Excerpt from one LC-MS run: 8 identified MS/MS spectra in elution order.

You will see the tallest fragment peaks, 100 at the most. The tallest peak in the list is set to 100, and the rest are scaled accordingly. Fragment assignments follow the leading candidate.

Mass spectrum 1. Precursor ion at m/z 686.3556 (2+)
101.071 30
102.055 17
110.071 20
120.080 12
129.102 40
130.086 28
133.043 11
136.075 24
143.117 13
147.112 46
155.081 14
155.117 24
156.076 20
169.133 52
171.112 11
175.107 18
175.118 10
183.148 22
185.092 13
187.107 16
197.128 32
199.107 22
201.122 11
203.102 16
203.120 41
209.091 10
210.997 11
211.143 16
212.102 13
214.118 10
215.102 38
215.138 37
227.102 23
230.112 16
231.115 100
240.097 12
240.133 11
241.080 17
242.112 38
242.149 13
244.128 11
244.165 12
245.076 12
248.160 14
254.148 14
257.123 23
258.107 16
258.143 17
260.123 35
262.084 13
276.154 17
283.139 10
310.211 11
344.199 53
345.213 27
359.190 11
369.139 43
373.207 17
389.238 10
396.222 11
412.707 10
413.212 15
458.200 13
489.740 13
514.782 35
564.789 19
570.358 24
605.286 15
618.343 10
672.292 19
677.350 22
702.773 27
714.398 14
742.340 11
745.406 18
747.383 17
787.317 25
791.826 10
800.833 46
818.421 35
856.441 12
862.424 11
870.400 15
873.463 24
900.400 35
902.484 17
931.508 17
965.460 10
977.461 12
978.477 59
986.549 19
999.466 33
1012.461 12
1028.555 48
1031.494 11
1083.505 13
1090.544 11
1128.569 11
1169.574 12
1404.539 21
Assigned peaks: y(1)+ 147.112 | y(2)+ 276.154 | y(3)+ 389.238 | y(6)+ 745.406 | y(6)++ 373.207 | y(7)+ 873.463 | y(8)+ 986.549 | b(2)+ 258.107 | b(6)+ 742.340 | y(1)-H2O+ 129.102 | y(1)-NH3+ 130.086 | y(2)-H2O+ 258.143 | y(7)-NH3+ 856.441 | b(2)-H2O+ 240.097 | b(2)-NH3+ 241.080 | b(3)-NH3+ 369.139 | b(8)-H2O+ 965.460 | a(1)+ 101.071 | a(2)+ 230.112 | precursor-H2O++ 677.350 | immonium E 102.055
Top candidate: QEQLQDLQLEK - 99%

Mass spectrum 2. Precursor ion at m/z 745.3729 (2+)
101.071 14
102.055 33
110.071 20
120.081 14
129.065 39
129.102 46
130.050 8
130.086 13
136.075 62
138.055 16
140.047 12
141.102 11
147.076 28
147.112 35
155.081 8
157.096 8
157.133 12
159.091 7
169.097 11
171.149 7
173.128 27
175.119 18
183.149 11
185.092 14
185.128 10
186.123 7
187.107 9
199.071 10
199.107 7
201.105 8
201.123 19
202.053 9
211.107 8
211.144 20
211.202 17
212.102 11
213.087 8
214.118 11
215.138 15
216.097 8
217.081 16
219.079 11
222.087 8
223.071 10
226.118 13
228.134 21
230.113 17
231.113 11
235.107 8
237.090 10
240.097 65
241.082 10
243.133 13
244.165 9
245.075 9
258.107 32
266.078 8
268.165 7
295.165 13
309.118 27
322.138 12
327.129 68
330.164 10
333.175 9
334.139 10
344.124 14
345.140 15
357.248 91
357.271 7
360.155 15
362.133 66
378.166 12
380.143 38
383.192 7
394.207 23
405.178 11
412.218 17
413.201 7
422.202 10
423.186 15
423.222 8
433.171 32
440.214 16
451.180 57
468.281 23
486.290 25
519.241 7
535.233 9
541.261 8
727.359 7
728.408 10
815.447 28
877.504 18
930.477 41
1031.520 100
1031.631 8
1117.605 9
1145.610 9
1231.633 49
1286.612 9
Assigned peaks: y(1)+ 147.112 | y(3)+ 357.248 | y(4)+ 486.290 | y(7)+ 815.447 | y(8)+ 930.477 | y(9)+ 1031.520 | y(11)+ 1231.633 | b(2)+ 258.107 | b(3)+ 345.140 | y(1)-H2O+ 129.102 | y(1)-NH3+ 130.086 | y(4)-H2O+ 468.281 | b(2)-H2O+ 240.097 | b(2)-NH3+ 241.082 | b(3)-H2O+ 327.129 | b(4)-H2O+ 440.214 | b(5)-H2O+ 541.261 | a(1)+ 102.055 | a(2)+ 230.113 | internal-ITD 330.164 | immonium Q 101.071
Top candidate: EQSITDSEIEPLK isolated at M+1 - 99%

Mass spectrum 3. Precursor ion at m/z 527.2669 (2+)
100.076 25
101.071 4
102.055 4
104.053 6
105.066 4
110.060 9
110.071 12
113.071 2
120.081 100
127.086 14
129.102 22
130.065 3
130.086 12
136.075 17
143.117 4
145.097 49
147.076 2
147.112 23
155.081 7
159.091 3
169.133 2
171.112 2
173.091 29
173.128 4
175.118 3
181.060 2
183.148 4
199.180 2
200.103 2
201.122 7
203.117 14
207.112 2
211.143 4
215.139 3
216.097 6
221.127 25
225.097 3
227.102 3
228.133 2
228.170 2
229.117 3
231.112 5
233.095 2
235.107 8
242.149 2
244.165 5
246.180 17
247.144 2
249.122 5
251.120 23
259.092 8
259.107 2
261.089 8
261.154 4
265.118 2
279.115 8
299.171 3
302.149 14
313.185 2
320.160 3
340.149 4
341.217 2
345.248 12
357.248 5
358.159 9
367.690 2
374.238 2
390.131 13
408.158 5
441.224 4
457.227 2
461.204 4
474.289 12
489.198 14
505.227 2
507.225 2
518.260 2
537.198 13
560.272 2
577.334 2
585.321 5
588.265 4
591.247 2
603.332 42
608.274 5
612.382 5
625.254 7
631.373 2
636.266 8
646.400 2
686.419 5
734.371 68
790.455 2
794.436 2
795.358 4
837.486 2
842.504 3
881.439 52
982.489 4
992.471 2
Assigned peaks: y(1)+ 147.112 | y(2)+ 246.180 | y(3)+ 345.248 | y(4)+ 474.289 | y(5)+ 603.332 | y(6)+ 734.371 | y(6)++ 367.690 | y(7)+ 881.439 | y(7)++ 441.224 | y(8)+ 982.489 | b(2)+ 173.091 | b(3)+ 320.160 | y(1)-H2O+ 129.102 | y(1)-NH3+ 130.086 | y(2)-H2O+ 228.170 | y(5)-H2O+ 585.321 | b(2)-H2O+ 155.081 | b(3)-H2O+ 302.149 | a(2)+ 145.097 | precursor-H2O++ 518.260 | internal-EV-CO 201.122 | internal-TF-CO 221.127 | internal-EV 229.117 | internal-TF-H2O 231.112 | internal-ME-CO 233.095 | internal-TF 249.122 | internal-FM-CO 251.120 | internal-EE 259.092 | internal-ME 261.089 | internal-FM 279.115 | internal-EEV-H2O 340.149 | internal-EEV 358.159 | internal-MEE 390.131 | internal-FME 408.158 | internal-EEVV 457.227 | internal-MEEV 489.198 | internal-FMEE 537.198 | immonium E 102.055 | immonium M 104.053 | immonium F 120.081
Top candidate: ATFMEEVVK - 99%

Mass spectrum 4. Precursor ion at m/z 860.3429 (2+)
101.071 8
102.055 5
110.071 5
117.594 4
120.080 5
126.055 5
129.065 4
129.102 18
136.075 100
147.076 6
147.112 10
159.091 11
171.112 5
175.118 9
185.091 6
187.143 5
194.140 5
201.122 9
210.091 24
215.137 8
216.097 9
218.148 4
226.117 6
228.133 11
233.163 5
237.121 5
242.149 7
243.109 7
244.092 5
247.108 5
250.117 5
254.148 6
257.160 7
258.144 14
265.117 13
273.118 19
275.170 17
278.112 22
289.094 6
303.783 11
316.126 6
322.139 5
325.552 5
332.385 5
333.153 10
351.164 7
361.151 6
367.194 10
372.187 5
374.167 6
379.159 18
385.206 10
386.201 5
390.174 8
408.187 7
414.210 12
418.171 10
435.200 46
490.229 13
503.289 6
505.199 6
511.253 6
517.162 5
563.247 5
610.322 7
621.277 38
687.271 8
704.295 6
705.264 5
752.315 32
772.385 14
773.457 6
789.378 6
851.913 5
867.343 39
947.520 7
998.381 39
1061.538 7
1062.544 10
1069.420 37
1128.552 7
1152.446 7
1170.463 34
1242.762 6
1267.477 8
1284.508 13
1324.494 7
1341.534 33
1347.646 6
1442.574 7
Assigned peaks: y(1)+ 147.112 | y(2)+ 275.170 | y(3)+ 435.200 | y(4)+ 621.277 | y(5)+ 752.315 | y(6)+ 867.343 | y(7)+ 998.381 | y(8)+ 1069.420 | y(9)+ 1170.463 | y(10)+ 1284.508 | y(11)+ 1341.534 | y(12)+ 1442.574 | b(3)+ 278.112 | b(4)+ 379.159 | y(1)-H2O+ 129.102 | y(2)-H2O+ 257.160 | y(2)-NH3+ 258.144 | y(9)-H2O+ 1152.446 | y(11)-NH3+ 1324.494 | b(4)-H2O+ 361.151 | b(5)-H2O+ 418.171 | b(8)-H2O+ 704.295 | b(12)-H2O+ 1267.477 | a(3)+ 250.117 | a(4)+ 351.164 | internal-NT 216.097 | internal-YT-CO 237.121 | internal-YT-H2O 247.108 | internal-YT 265.117 | internal-TGN 273.118 | internal-C[+57.0215]Q 289.094 | internal-GYT 322.139 | internal-TGNT 374.167 | immonium Q 101.071 | immonium Y 136.075 | immonium W 159.091
Top candidate: GGYTGNTAMDMWC[+57.0215]QK - 99%

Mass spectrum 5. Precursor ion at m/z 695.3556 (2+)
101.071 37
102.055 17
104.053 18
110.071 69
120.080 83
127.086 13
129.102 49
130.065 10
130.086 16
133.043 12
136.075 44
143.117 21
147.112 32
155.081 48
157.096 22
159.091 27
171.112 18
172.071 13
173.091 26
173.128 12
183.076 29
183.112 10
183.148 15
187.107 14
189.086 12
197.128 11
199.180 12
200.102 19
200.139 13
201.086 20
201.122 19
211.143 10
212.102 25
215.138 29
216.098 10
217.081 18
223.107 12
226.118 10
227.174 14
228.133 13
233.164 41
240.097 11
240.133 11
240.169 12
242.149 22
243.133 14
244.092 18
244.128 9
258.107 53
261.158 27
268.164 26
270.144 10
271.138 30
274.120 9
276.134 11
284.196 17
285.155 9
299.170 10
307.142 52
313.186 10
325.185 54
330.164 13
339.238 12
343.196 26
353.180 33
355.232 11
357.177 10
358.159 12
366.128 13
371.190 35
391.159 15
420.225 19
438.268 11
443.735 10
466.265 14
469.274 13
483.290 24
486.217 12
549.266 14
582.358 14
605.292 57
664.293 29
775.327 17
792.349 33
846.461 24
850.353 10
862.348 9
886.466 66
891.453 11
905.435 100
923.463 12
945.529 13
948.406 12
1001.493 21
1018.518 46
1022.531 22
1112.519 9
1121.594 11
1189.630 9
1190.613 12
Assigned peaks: y(1)+ 147.112 | y(2)+ 307.142 | y(3)+ 420.225 | y(4)+ 549.266 | y(5)+ 664.293 | y(6)+ 792.349 | y(7)+ 905.435 | y(8)+ 1018.518 | b(2)+ 201.086 | b(3)+ 258.107 | b(4)+ 371.190 | y(1)-H2O+ 129.102 | y(1)-NH3+ 130.086 | y(6)-NH3+ 775.327 | y(8)-NH3+ 1001.493 | b(2)-H2O+ 183.076 | b(3)-H2O+ 240.097 | b(4)-H2O+ 353.180 | b(5)-H2O+ 466.265 | a(1)+ 102.055 | a(2)+ 173.091 | a(4)+ 343.196 | internal-AGL 242.149 | internal-GLI 284.196 | internal-ILQ 355.232 | internal-LQD 357.177 | internal-DEL 358.159 | internal-LQDE 486.217 | immonium Q 101.071 | immonium C(cam) 133.043
Top candidate: EAGLILQDELC[+57.0215]K isolated at M+1 - 99%

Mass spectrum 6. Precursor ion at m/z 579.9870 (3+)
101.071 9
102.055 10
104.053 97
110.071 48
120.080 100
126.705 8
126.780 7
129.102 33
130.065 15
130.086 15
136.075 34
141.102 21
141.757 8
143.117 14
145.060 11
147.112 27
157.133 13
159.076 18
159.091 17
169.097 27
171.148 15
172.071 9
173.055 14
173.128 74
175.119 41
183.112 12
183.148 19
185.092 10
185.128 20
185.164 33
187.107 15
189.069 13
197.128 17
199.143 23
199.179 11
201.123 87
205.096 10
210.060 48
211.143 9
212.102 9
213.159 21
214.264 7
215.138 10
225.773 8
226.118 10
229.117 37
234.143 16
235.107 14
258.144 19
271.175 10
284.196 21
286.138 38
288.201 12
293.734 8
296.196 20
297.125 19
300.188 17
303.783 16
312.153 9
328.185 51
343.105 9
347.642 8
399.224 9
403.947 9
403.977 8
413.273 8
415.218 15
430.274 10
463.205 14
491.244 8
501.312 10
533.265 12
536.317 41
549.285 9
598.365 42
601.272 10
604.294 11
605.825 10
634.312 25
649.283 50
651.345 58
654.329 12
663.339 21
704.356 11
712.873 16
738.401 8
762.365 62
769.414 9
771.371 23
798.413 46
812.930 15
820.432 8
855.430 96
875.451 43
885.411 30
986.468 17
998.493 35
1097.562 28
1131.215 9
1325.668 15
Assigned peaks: y(1)+ 147.112 | y(2)+ 234.143 | y(5)+ 533.265 | y(6)+ 634.312 | y(7)+ 771.371 | y(8)+ 885.411 | y(9)+ 998.493 | y(10)+ 1097.562 | y(10)++ 549.285 | y(11)++ 605.825 | y(12)+ 1325.668 | y(12)++ 663.339 | y(13)++ 712.873 | y(14)++ 769.414 | y(15)++ 812.930 | b(2)+ 201.123 | b(4)+ 413.273 | y(1)-H2O+ 129.102 | y(1)-NH3+ 130.086 | y(12)-H2O++ 654.329 | y(13)-NH3++ 704.356 | b(2)-H2O+ 183.112 | b(3)-H2O+ 296.196 | a(2)+ 173.128 | internal-SIV 300.188 | internal-IVD 328.185 | internal-SIVD 415.218 | immonium H 110.071
Top candidate: ISIVDIVLNHTANNSK - 99%

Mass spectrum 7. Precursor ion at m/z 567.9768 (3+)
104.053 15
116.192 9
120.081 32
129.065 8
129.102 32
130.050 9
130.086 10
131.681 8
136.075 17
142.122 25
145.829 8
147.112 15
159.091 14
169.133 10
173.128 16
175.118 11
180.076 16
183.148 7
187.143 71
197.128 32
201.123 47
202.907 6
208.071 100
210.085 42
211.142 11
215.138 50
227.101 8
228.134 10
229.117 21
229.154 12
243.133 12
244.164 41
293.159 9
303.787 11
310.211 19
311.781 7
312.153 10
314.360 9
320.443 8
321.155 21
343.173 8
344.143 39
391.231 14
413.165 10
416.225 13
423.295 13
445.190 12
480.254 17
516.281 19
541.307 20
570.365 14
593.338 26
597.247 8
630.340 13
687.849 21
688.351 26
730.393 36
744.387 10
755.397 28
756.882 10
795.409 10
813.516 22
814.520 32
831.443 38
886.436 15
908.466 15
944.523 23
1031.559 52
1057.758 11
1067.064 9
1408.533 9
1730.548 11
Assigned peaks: y(1)+ 175.118 | y(4)+ 480.254 | y(5)+ 593.338 | y(6)+ 730.393 | y(7)+ 831.443 | y(7)++ 416.225 | y(8)+ 944.523 | y(9)+ 1031.559 | y(9)++ 516.281 | y(11)++ 630.340 | y(12)++ 687.849 | y(13)++ 744.387 | b(2)+ 215.138 | b(2)-H2O+ 197.128 | b(3)-H2O+ 310.211 | b(14)-H2O++ 755.397 | a(2)+ 187.143 | internal-LDD 344.143 | internal-TLDD 445.190 | immonium F 120.081 | y(12)++ isotope 688.351
Top candidate: ITLDDISLTHLTFGR - 99%

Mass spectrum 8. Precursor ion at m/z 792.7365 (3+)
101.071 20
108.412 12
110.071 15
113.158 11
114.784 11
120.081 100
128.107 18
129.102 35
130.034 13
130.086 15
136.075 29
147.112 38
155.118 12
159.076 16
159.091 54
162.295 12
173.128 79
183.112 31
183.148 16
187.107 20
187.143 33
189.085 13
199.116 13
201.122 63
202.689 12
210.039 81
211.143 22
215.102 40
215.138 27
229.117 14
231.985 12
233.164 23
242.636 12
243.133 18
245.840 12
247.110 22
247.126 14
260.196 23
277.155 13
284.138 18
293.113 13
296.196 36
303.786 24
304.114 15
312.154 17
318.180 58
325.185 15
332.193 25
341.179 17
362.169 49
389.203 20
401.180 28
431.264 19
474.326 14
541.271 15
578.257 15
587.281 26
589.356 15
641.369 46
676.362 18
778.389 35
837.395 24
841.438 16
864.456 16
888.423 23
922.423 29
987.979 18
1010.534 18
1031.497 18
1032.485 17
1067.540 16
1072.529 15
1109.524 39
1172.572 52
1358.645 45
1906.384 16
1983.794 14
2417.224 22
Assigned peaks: y(1)+ 147.112 | y(2)+ 260.196 | y(3)++ 187.143 | y(4)+ 474.326 | y(5)+ 589.356 | y(7)+ 841.438 | y(10)+ 1172.572 | y(11)+ 1358.645 | y(14)++ 837.395 | y(17)++ 987.979 | y(18)++ 1031.497 | b(2)+ 201.122 | y(1)-H2O+ 129.102 | y(1)-NH3+ 130.086 | b(2)-H2O+ 183.112 | b(3)-H2O+ 296.196 | a(2)+ 173.128 | internal-TSD 304.114 | internal-TLSS 389.203 | immonium H 110.071 | immonium W 159.091
Top candidate: VTLSSLTSDLWTTEHDDTILK isolated at M+1 - 99%

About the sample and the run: The sample under study is from Actinia fragacea. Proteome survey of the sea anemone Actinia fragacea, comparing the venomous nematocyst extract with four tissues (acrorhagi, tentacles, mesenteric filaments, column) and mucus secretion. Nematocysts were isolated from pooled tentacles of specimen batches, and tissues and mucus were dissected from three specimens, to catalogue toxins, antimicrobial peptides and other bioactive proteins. The sample: extract: SDT buffer protein extract, trypsin digest. The peptides come from proteins digested with trypsin. Precursors were fragmented using HCD; instrument: Q Exactive HF.